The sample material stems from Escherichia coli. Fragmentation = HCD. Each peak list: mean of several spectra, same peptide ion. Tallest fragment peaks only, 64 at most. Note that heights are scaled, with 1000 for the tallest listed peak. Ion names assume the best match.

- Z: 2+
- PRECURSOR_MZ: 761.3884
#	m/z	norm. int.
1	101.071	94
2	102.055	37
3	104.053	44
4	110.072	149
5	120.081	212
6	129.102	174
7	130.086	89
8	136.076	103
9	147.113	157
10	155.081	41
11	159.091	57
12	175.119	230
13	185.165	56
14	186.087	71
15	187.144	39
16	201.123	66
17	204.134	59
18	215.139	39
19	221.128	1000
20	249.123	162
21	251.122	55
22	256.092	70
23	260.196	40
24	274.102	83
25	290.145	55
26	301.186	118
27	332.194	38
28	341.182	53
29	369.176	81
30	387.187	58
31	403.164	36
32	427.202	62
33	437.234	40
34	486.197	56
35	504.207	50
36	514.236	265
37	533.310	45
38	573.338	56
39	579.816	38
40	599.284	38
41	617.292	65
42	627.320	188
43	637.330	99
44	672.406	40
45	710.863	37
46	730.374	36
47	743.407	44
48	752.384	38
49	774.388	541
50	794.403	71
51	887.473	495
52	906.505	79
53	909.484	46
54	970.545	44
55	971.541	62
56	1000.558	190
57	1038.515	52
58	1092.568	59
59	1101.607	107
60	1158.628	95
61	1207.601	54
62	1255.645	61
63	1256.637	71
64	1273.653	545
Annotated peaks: 221.13 a2, 1273.65 y11, 774.39 y6, 887.47 y7, 514.24 y4, 175.12 y1, 120.08 immonium F, 1000.56 y8, 627.32 y5, 249.12 b2, 110.07 immonium H, 1101.61 y9, 637.33 y11++, 1158.63 y10, 274.10 internal-N[+0.9840]GT, 1256.64 y11-NH3, 256.09 internal-N[+0.9840]GT-H2O, 201.12 internal-IS, 617.29 b6-H2O, 427.20 y3, 1255.65 y11-H2O, 387.19 internal-N[+0.9840]GTI, 290.15 y2, 504.21 b5-H2O, 215.14 internal-TI, 187.14 internal-TI-CO, 752.38 parent-H2O++, 579.82 y10++, 710.86 y12++, 730.37 b7-H2O, 403.16 b4-H2O
Assignment: TFN[+0.9840]GTIIFISHDR [99%]
Modified residues: deamidation on N3
Elemental formula: C69H104N18O21
Monoisotopic mass: 1520.7623 Da
Intensity explained: 71%
Bond coverage: 12 of 12
Protein match: ATP-binding protein Uup (uup, P43672)
Protein positions: 201-213